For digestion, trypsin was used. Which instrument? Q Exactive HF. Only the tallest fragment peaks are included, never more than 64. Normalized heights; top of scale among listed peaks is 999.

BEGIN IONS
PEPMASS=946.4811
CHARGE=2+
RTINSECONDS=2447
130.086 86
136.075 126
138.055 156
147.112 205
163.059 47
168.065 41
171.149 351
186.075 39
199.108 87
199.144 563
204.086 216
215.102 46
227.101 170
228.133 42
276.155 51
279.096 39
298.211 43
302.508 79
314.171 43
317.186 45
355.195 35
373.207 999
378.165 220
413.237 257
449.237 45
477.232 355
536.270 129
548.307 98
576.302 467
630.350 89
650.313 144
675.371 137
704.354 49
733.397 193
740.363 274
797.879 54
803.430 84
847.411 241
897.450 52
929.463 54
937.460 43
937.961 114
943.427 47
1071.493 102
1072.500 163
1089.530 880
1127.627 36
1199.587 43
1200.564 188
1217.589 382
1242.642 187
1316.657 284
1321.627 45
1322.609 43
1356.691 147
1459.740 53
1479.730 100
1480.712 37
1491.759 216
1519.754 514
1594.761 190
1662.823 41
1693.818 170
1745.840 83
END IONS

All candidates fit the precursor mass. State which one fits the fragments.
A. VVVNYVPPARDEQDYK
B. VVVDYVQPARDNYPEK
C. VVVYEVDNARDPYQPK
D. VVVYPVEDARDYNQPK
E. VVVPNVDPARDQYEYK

Answer: B

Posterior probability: 99%
Explained peaks: y1-NH3 (130.086), imm(Y) (136.075), y1 (147.112), a2 (171.149), internal PE-CO (199.108), b2 (199.144), internal VD (215.102), internal PE (227.101), internal VQ (228.133), y2 (276.155), internal DY (279.096), b3 (298.211), internal VVD (314.171), y3-H2O (355.195), y3 (373.207), internal VDY (378.165), b4 (413.237), internal VVDY (477.232), y4 (536.270), a5 (548.307), b5 (576.302), y5 (650.313), b6 (675.371), y12++ (740.363), y13++ (797.879), b7 (803.430), y14++ (847.411), parent-NH3++ (937.961), y9-NH3 (1072.500), y9 (1089.530), b10 (1127.627), y10-H2O (1199.587), y10-NH3 (1200.564), y10 (1217.589), b11 (1242.642), y11 (1316.657), b12 (1356.691), y12 (1479.730), a13 (1491.759), b13 (1519.754), y13 (1594.761), y14 (1693.818), b15 (1745.840)